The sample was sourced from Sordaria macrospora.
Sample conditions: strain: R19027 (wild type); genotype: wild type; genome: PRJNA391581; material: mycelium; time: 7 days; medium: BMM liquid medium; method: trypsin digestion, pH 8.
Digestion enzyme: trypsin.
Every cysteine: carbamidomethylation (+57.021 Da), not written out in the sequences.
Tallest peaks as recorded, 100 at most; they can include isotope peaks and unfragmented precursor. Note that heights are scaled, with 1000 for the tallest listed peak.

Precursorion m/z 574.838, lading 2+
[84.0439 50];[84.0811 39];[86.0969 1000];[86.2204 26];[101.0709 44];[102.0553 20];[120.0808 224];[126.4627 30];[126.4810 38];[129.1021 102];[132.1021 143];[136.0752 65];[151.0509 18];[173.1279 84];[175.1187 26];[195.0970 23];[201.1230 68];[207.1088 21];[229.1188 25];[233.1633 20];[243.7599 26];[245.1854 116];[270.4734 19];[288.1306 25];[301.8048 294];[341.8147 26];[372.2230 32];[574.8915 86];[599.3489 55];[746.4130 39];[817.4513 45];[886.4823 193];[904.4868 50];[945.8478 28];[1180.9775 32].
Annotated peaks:
- y1 +L, 132.1021
- y2 +L, 245.1854
- b4, 372.2230
- b6 +IN, 599.3489
- b7 +F, 746.4130
- b8 +A, 817.4513
- b9 +S, 904.4868
- b9-H2O, 886.4823
- internal-SL-CO, 173.1279
- internal-SL, 201.1230
- Imm-K-NH3, 84.0811
- Imm-L/I, 86.0969
- Imm-F, 120.0808
Proposed peptides:
  KGSVINFASLL	high, 99%
Calculated monoisotopic mass: 1147.6601 Da; Intensity explained: 67%; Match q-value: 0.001; Source protein: Ketoreductase domain-containing protein (SMACR_06813, A0A8S8ZPS9); Location: 151-161; Taxon: Sordaria macrospora; Observed mass: 1147.661 Da; Cleavage: one end was not made by the enzyme